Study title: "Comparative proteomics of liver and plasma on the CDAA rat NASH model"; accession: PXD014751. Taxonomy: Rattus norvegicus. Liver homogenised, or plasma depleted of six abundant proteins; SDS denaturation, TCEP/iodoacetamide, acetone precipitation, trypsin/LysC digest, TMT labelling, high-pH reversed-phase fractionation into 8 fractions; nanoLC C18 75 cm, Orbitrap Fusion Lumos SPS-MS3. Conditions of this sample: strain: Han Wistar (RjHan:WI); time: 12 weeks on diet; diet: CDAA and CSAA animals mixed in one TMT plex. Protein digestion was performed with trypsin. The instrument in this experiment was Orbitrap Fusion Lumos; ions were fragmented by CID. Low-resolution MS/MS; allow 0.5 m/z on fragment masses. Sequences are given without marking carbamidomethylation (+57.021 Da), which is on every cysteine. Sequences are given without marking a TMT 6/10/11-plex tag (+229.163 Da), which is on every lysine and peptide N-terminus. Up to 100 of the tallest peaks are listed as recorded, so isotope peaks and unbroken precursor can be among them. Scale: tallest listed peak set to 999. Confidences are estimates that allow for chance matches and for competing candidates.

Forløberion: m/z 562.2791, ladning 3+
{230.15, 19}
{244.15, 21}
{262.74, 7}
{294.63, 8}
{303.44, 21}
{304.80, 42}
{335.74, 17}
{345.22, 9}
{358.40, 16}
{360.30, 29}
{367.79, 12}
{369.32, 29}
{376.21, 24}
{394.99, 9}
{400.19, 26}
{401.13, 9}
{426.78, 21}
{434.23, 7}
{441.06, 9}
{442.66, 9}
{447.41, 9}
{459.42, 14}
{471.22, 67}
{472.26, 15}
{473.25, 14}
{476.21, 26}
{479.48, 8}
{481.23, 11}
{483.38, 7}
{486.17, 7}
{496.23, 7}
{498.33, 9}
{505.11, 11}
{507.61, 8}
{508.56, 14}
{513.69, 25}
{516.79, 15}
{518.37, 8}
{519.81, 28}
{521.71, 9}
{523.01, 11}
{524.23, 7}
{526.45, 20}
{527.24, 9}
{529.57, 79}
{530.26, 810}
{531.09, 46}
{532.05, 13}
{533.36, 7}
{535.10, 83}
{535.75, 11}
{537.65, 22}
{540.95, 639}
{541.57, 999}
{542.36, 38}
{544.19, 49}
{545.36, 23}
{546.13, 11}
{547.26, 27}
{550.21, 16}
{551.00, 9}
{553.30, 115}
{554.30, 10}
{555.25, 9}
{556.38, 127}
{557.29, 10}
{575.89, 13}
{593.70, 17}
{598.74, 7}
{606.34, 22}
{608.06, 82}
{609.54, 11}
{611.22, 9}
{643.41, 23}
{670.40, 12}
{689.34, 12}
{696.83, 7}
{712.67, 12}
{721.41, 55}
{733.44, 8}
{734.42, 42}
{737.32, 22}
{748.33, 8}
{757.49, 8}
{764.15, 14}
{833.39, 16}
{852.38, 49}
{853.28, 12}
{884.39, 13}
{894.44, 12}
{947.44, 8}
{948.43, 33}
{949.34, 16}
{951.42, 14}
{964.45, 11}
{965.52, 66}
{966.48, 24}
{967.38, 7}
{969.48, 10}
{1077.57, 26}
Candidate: QTM(ox)QVDEHARPQ [99%]
Modified residues: oxidation on M3; Precursor error: -2.8 ppm; Intensity explained: 35%; From protein: 3-ketoacyl-CoA thiolase, mitochondrial (Acaa2, P13437); Location: 215-226; Species: Rattus norvegicus; Measured neutral mass: 1683.815 Da; Termini: one end was not made by the enzyme
Assigned peaks: y2 244.15, y5^2 304.80, y6^2 369.32, y3 400.19, y3 iso1 401.13, y7^2 426.78, y4 471.22, y4 iso1 472.26, y8^2 476.21, b7-H2O^2 530.26, prec-H2O^3 556.38, b3 606.34, b8^2 608.06, b9^2 643.41, b10^2 721.41, b4 734.42, y6 737.32, y7 852.38, y7 iso1 853.28, b6 948.43, b6 iso1 949.34, b7 1077.57